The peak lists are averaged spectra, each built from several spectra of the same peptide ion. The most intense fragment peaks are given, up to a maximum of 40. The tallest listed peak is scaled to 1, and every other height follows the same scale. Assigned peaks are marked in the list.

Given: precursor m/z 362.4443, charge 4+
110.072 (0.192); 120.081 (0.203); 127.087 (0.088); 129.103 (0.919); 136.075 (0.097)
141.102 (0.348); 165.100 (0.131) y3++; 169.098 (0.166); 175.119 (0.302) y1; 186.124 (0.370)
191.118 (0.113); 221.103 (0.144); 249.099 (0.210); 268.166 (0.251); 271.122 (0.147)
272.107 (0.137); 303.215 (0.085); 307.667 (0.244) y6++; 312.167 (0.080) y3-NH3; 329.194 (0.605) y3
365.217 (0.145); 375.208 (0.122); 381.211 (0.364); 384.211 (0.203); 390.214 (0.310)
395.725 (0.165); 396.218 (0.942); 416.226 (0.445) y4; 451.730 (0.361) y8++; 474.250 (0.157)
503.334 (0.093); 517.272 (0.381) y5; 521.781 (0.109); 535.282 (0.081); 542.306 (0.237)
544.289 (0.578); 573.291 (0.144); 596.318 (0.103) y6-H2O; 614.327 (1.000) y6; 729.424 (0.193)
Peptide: M[Oxidation]AVVKC[Carbamidomethyl]KPTSPGR
Certainty: confident
PTMs: oxidation on M1 and carbamidomethylation on C6
Molecular formula: C60H107N19O18S2
Residues whose order the peaks leave open: M1-K5, C6-K7, P11-G12

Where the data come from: Sample origin: Escherichia coli. Note that fragmentation was by HCD.